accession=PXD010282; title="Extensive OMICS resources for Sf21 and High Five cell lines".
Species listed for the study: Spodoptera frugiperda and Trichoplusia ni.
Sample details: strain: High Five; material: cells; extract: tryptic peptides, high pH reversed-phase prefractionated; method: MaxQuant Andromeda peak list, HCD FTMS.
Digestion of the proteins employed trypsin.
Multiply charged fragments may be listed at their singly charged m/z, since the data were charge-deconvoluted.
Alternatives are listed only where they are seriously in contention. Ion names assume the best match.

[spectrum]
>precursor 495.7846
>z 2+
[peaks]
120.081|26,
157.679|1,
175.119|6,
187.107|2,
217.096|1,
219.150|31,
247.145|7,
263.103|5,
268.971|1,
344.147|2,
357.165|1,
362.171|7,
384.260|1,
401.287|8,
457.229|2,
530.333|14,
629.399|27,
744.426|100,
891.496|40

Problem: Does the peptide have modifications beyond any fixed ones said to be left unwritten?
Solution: No modification to report.

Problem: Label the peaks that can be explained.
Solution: y1 +R (175.119); y3 +LL (401.287); y4 +E (530.333); y5 +V (629.399); y6 +D (744.426); y7 +F (891.496); b2 +VF (247.145); b3 +D (362.171); y3-NH3 (384.260); a2 (219.150); internal FD (263.103); internal DVE (344.147); internal DVEL (457.229); imm. F (120.081)

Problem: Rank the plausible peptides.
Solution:
1. VFDVELLR: 99%

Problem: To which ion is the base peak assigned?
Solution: The ion y6 gives the peak at m/z 744.426; it corresponds to the last 6 residues (DVELLR), charge 1+.

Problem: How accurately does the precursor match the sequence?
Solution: The theoretical value, m/z 495.7846, yields a relative error of +0.1 ppm.